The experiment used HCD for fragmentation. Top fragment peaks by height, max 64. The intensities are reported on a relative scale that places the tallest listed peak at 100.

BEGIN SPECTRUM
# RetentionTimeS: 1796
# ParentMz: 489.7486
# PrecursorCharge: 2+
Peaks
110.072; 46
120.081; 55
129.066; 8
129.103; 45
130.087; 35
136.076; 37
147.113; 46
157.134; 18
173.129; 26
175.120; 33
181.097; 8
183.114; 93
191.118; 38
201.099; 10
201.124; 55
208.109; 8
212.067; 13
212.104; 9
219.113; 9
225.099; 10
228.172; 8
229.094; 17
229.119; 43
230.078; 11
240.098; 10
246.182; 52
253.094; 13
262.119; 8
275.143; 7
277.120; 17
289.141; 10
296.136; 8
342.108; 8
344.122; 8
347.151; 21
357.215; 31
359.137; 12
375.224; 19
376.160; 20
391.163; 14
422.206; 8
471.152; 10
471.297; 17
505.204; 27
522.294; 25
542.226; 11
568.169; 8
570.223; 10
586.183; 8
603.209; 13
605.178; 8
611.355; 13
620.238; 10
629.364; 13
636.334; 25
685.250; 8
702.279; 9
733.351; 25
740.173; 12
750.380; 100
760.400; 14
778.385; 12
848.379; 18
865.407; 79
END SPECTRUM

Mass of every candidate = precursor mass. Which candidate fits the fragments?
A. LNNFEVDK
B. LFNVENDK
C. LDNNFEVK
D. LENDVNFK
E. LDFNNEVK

Option: C; peptide: LDNNFEVK.

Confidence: very high
Peak identities: 147.113 y1; 246.182 y2; 375.224 y3; 522.294 y4; 636.334 y5; 750.380 y6; 865.407 y7; 229.119 b2; 129.103 y1-H2O; 130.087 y1-NH3; 228.172 y2-H2O; 357.215 y3-H2O; 733.351 y6-NH3; 848.379 y7-NH3; 201.124 a2; 201.099 internal NN-CO; 229.094 internal NN; 230.078 internal DN; 262.119 internal NF; 277.120 internal FE; 344.122 internal DNN; 376.160 internal NNF; 391.163 internal NFE; 505.204 internal NNFE; 120.081 imm(F)